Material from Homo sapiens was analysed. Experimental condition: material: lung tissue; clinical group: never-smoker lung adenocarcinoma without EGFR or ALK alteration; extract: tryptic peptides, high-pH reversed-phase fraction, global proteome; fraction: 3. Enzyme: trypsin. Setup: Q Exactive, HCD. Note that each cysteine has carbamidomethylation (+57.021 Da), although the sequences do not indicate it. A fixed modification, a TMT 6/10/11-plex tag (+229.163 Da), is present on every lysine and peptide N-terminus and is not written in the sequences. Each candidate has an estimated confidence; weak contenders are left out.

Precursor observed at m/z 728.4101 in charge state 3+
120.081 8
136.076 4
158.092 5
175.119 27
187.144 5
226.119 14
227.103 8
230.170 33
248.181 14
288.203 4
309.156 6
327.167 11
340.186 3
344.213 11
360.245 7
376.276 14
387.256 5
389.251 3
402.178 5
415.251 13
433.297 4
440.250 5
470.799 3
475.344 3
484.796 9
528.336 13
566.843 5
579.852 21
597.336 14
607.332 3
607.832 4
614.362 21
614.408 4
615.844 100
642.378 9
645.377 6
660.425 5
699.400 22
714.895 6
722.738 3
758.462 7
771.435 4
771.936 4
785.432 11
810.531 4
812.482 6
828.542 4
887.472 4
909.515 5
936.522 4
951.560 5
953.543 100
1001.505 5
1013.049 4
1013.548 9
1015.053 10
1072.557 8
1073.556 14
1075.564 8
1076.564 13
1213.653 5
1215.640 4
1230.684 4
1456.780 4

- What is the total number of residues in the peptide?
  The peptide is 17 residues long.

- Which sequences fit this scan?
  - NALNGIRFDPEIPQTLR [very strong]

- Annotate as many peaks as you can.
  y1 175.119
y2 288.203
y3 389.251
y5 614.362
y8 953.543
y10 1215.640
b1 344.213
b2 415.251
b3 528.336
b4 642.378
b5 699.400
b6 812.482
b7^2 484.796
b9 1230.684
b9^2 615.844
b11 1456.780
b12^2 785.432
y1-17 158.092
y5-17 597.336
y8-17 936.522
b7-17 951.560
b9-17 1213.653
b9-17^2 607.332
a2 387.256
p-17^3 722.738
internal PQ 226.119
internal PE 227.103
internal PQT-18 309.156
internal PQT 327.167
internal PEI 340.186
internal IPQT 440.250
immonium F 120.081
whole tag 230.170
b9-17^2 iso1 607.832

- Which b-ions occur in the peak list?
  b1, b2, b3, b4, b5, b6, b7, b9, b11 and b12.